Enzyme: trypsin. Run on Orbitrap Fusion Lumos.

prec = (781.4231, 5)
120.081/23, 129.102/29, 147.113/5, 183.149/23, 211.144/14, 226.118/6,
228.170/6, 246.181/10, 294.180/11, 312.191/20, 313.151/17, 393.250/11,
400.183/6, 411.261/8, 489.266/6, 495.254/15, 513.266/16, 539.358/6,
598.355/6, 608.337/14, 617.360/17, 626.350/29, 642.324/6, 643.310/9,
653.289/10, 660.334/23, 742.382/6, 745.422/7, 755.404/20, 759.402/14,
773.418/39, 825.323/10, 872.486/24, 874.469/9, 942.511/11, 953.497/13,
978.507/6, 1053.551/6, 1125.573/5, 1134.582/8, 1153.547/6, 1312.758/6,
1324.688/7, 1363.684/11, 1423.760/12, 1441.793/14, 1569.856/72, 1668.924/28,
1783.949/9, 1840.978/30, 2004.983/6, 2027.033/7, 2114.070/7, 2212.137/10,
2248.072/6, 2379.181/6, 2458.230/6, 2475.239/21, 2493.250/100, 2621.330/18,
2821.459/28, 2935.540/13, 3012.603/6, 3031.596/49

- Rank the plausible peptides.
  IPNTSLFVPLTVKPQGPSADGDVGAELTRPLDKNEVK [confident]

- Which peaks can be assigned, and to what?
  120.081 imm F
129.102 y1-H2O
147.113 y1
183.149 a2
211.144 b2
226.118 int(PQ)
228.170 y2-H2O
246.181 y2
294.180 int(PLT-H2O)
312.191 int(PLT)
313.151 int(PNT)
400.183 int(PNTS)
411.261 int(VPLT)
489.266 y4
495.254 b5-H2O
513.266 b5
598.355 a6
608.337 b6-H2O
617.360 y5
626.350 b6
660.334 int(PNTSLF)
745.422 a7
755.404 b7-H2O
773.418 b7
872.486 b8
978.507 y18++
1125.573 y22-H2O++
1134.582 y22++
1312.758 y11
1441.793 y12
1569.856 y14
1668.924 y15
1783.949 y16
1840.978 y17
2027.033 y19
2114.070 y20
2379.181 y23-NH3
2475.239 y24-H2O
2493.250 y24
2621.330 y25
2821.459 y27
3031.596 y29